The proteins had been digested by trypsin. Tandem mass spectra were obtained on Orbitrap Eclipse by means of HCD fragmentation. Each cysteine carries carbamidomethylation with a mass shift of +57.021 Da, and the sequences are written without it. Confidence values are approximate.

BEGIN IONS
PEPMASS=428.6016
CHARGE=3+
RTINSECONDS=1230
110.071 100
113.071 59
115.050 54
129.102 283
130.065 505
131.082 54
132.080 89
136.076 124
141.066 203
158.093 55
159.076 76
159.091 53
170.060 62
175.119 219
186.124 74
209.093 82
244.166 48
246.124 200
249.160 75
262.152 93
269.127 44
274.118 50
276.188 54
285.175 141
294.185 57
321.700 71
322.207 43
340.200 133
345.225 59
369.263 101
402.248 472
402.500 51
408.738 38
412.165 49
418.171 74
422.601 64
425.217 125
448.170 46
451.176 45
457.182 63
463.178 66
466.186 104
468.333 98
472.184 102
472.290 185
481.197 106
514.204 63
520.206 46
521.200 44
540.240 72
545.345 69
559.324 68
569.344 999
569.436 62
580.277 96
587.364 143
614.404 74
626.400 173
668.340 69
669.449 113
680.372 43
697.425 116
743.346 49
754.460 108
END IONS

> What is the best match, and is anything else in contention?
RVLVTGAGKGIGR
Conf.: 99%

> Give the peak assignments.
ion	m/z
y4	402.248
y1	175.119
b6	626.400
y6	587.364
b8	754.460
b3	369.263
b4	468.333
prec-H2O+++	422.601
y3	345.225
y6++	294.185
y1-NH3	158.093
b5-H2O++	276.188
y9++	408.738

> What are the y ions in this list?
y1, y3, y4, y6 and y9.